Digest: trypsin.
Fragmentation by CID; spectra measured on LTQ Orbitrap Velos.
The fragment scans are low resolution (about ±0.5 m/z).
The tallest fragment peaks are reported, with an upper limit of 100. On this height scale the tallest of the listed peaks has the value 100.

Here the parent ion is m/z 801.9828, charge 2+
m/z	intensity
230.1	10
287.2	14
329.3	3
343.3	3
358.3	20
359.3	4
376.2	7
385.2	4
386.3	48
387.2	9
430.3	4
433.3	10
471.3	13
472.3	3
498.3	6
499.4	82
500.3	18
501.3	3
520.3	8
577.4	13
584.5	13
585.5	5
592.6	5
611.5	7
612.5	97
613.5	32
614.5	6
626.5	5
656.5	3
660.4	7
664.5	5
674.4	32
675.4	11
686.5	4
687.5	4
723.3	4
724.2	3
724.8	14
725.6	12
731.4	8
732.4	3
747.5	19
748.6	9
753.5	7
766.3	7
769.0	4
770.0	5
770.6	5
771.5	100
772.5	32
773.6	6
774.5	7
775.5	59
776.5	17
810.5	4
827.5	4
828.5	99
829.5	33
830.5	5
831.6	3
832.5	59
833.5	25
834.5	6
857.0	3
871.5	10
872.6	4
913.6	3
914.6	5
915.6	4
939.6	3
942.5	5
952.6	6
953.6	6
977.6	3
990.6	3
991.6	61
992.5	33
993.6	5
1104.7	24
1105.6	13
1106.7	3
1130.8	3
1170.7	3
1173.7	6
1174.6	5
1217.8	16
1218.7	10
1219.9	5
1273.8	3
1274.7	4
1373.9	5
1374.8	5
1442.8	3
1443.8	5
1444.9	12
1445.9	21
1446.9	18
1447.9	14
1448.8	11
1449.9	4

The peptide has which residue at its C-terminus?
Lysine (K)

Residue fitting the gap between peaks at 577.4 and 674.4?
Gap: 97.0 | Match: proline (P) | Residue mass: 97.1

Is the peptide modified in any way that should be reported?
Yes (a TMT 6/10/11-plex tag on the N-terminus and a TMT 6/10/11-plex tag on K12).

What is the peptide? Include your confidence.
[+229.1629]-GVLLYGPPGSGK[+229.1629] (0.99)

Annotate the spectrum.
771.5 y6 | 828.5 y7 | 612.5 b4 | 499.4 b3 | 991.6 y8 | 775.5 b5 | 832.5 b6 | 386.3 b2 | 992.5 y8 iso1 | 829.5 y7 iso1 | 674.4 y5 | 613.5 b4 iso1 | 772.5 y6 iso1 | 833.5 b6 iso1 | 1104.7 y9 | 358.3 a2 or y1-H2O | 747.5 a5 | 500.3 b3 iso1 | 776.5 b5 iso1 | 1217.8 y10 | 287.2 b1 | 471.3 a3 | 577.4 y4 | 1105.6 y9 iso1 | 584.5 a4 | 675.4 y5 iso1 | 433.3 y2 | 1218.7 y10 iso1 | 387.2 b2 iso1 | 520.3 y3 | 753.5 y6-H2O | 376.2 y1 | 810.5 y7-H2O | 1170.7 b10 | 656.5 y5-H2O

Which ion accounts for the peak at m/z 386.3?
The peak at m/z 386.3 is assigned to b2, which represents the first 2 residues (GV), charge 1+.